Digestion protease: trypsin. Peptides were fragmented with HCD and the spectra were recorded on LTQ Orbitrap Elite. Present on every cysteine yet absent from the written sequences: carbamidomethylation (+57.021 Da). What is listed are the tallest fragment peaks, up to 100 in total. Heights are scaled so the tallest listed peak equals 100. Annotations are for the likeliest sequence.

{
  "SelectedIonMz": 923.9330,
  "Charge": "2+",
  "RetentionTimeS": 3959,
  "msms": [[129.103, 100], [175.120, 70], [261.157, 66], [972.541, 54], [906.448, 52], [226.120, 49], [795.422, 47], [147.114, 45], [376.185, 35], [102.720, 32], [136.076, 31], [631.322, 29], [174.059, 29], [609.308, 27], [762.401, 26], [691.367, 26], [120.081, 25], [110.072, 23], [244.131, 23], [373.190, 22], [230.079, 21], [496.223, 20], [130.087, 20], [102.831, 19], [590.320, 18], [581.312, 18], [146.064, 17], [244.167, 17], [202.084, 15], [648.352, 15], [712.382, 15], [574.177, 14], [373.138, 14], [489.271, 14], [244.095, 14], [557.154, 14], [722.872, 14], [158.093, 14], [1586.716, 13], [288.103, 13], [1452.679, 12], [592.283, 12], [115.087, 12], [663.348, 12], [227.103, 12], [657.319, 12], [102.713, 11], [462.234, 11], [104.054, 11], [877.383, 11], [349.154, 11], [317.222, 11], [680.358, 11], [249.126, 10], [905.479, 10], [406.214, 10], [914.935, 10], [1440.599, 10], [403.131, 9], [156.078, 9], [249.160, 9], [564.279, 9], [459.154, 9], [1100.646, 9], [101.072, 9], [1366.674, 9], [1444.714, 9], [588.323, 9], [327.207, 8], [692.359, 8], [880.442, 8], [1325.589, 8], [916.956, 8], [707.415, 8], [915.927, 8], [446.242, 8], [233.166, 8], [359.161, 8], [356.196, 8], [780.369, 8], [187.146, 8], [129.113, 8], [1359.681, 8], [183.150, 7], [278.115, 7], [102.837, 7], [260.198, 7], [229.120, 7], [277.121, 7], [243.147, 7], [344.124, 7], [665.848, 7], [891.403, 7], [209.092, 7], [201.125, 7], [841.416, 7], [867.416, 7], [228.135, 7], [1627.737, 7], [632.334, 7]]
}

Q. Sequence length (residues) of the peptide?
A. A total of 16 residues.

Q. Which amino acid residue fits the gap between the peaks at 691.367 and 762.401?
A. The peaks are 71.034 apart, matching alanine (A) with residue mass 71.037.

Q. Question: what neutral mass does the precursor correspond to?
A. Mass (neutral) 1845.851 Da, computed as (m/z − 1.00728) × 2.

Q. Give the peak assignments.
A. y1 at 147.114; y2 at 261.157; y3 at 376.185; y4 at 489.271; y5 at 590.320; y6 at 691.367; y7 at 762.401; y9 at 972.541; y10 at 1100.646; y12²⁺ at 665.848; y13²⁺ at 722.872; b1 at 174.059; b2 at 288.103; b3 at 403.131; b14 at 1586.716; y1-H2O at 129.103; y1-NH3 at 130.087; y2-H2O at 243.147; y2-NH3 at 244.131; y3-NH3 at 359.161; a1 at 146.064; prec-H2O²⁺ at 914.935; int(NDN) at 344.124; int(NDND) at 459.154; imm M at 104.054

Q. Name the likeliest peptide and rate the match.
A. [+42.0106]-MNDNDDKPIATTIDNK (99%)

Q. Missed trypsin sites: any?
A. No missed sites.

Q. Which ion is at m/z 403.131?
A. m/z 403.131 = b3; the first 3 residues (MND), charge 1+.

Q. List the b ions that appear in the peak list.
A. b1, b2, b3 and b14.

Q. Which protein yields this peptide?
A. tRNA-splicing endonuclease subunit Sen34 (CAALFM_C205670CA, Q59T38), residues 1 to 16.